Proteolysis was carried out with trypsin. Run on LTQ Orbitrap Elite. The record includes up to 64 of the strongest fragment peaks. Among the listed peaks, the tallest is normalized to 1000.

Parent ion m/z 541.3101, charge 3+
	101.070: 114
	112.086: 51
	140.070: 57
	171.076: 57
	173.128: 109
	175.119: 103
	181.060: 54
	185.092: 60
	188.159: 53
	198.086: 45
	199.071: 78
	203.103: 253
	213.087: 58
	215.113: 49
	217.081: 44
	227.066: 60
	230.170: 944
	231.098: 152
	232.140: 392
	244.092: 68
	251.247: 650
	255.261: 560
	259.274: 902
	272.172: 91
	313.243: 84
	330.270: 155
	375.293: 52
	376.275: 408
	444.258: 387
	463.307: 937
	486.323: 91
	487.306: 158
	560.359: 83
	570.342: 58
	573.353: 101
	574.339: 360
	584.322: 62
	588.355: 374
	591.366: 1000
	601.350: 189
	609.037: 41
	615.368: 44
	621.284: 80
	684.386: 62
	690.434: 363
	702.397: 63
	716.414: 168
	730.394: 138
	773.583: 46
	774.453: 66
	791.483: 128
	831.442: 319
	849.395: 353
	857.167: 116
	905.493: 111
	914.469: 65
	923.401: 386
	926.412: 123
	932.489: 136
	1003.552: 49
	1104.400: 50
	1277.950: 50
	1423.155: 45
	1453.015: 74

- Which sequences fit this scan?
  TEK(tmt)QDTVQSK(tmt)
Confidence: 99%

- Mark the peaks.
  101.070: immonium Q | 203.103: a(2) | 213.087: b(2)-H2O | 230.170: cleaved tag | 231.098: b(2) | 376.275: y(1) | 463.307: y(2) | 560.359: a(3) | 570.342: b(3)-H2O | 573.353: y(3)-H2O | 574.339: y(3)-NH3 | 588.355: b(3) | 591.366: y(3) | 601.350: internal-K(tmt)QD | 615.368: internal-EK(tmt)Q | 690.434: y(4) | 702.397: internal-K(tmt)QDT | 716.414: b(4) | 730.394: internal-EK(tmt)QD | 774.453: y(5)-NH3 | 791.483: y(5) | 831.442: b(5) | 914.469: b(6)-H2O | 932.489: b(6)

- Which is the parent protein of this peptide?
  Protein DEK (MGAL_10B037649, A0A8B6DCF7), residues 52 to 61.

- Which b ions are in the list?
  b2, b3, b4, b5 and b6.

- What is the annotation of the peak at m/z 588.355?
  m/z 588.355 is b(3): the first 3 residues (TEK), charge 1+.